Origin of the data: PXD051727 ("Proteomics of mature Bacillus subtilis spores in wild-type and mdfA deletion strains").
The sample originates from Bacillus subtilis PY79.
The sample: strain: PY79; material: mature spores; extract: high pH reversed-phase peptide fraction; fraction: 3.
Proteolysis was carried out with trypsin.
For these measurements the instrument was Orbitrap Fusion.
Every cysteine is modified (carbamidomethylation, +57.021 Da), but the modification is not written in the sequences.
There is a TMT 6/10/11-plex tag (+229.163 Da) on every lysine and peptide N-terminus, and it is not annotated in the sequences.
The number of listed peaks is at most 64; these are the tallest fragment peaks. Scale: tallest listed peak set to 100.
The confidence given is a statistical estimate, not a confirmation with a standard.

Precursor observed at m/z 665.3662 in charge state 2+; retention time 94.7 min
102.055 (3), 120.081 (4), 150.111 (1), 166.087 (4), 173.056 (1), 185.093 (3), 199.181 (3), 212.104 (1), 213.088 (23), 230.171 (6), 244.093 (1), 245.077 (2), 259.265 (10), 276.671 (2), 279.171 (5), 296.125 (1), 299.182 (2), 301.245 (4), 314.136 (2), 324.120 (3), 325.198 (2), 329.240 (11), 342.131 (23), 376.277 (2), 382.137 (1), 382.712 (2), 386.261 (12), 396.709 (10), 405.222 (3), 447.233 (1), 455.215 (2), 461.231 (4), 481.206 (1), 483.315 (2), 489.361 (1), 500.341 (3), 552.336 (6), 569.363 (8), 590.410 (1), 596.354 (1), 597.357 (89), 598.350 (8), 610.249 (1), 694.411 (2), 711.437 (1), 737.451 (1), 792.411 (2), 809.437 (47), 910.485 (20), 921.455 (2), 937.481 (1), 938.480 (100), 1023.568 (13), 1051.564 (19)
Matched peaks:
y1 +F	166.087
y2 +L	279.171
b1 +V	329.240
b2 +G	386.261
b3 +P	483.315
b4 +N	597.357
b5 +P	694.411
b6 +D	809.437
b7 +E	938.480
b8 +L	1051.564
b6-NH3	792.411
b7-NH3	921.455
a1	301.245
a4	569.363
a7	910.485
a8	1023.568
internal-PD-CO	185.093
internal-PN	212.104
internal-PD	213.088
internal-DE	245.077
internal-PDE-H2O	324.120
internal-PDE	342.131
internal-PDEL	455.215
Imm-E	102.055
Imm-F	120.081
cleaved tag	230.171
Shortlist:
#1 VGPNPDELLF - 0.99
Mods: only the fixed ones
Calculated monoisotopic mass: 1328.7179 Da
Precursor error: -0.0 ppm
Explained intensity: 84%
Bond coverage: 9 of 9
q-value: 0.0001
Organism: Bacillus subtilis
Measured neutral mass: 1328.718 Da